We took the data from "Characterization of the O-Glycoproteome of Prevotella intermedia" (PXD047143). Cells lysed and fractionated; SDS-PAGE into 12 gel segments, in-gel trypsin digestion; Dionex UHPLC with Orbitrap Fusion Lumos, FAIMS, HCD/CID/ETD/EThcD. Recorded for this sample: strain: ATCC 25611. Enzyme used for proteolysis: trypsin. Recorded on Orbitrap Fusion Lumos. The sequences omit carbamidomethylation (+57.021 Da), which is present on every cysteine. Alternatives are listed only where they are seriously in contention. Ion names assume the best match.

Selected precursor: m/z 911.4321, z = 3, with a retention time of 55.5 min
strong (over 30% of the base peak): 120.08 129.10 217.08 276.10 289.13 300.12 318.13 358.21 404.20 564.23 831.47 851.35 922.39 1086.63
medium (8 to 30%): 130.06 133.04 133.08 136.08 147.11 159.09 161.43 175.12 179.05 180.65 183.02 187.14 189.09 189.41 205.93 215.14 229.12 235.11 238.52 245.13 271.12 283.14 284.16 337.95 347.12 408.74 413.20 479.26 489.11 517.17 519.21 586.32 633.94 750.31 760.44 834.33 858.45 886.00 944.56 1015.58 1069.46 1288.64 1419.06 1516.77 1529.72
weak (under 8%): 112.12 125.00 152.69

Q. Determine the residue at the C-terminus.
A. C, cysteine.

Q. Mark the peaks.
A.
120.08,immonium F
133.04,immonium C(cam)
159.09,immonium W
179.05,y1
187.14,int(TL-CO)
189.09,a2
215.14,int(TL)
217.08,b2
229.12,int(ID)
245.13,int(PF)
276.10,y2
289.13,int(CK)
300.12,b3-H2O
318.13,b3
347.12,int(WC)
358.21,int(PFI)
404.20,y3
413.20,b4-H2O
564.23,y4
586.32,int(PFIID)
750.31,y5
834.33,y6-NH3
851.35,y6
922.39,y7
1069.46,y8
1288.64,b12
1516.77,b14

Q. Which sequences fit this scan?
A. {"TDTLSNNGKPFIIDFFATWCKPC": "99%"}

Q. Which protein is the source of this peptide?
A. TlpA family protein disulfide reductase (CTM46_02785, A0A1P8JI97), residues 38 to 60 (other genes whose proteins hold it: 2).